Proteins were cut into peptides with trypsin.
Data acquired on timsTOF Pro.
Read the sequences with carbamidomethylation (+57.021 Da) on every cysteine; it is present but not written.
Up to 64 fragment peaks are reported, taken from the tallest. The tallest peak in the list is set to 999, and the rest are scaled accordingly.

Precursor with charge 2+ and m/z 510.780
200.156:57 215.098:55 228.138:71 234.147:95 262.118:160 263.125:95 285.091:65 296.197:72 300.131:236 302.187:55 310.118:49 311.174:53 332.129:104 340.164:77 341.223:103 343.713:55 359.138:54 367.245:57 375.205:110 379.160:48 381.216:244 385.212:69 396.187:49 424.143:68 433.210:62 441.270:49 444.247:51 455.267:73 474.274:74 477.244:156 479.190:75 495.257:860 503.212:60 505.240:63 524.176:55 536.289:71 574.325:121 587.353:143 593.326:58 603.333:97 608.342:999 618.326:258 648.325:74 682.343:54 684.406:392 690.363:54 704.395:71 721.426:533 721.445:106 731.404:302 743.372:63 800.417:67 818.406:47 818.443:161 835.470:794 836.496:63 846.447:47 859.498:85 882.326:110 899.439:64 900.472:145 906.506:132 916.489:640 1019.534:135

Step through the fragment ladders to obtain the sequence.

The 2+ precursor ion, m/z 510.780, has neutral mass 1019.545 Da.

y series | from C-terminus | start H2O + H+ (19.018):
y2 234.147: +215.129 = possibly K + S
y3 381.216: +147.069 = F
y4 495.257: +114.041 = N
y5 608.342: +113.085 = L/I
y6 721.426: +113.084 = L/I
y7 835.470: +114.044 = N
y8 906.506: +71.036 = A
Delta mass, final y ion to intact peptide (MH+): 114.05 = N

That gives NANLLNF[215.129 Da]; these steps do not settle the rest. Mass does not tell L from I, so L stands for either.

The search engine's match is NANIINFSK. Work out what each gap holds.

215.129: SK, 215.127 by calculation
The whole peptide comes to 1019.540 Da, against 1019.545 measured.

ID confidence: 0.99
Peak annotations:
234.147: y2
262.118: internal NF
300.131: b3
375.205: internal INF
381.216: y3
396.187: b4-NH3
477.244: y4-H2O
495.257: y4
608.342: y5
704.395: y6-NH3
721.426: y6
818.443: y7-NH3
835.470: y7
906.506: y8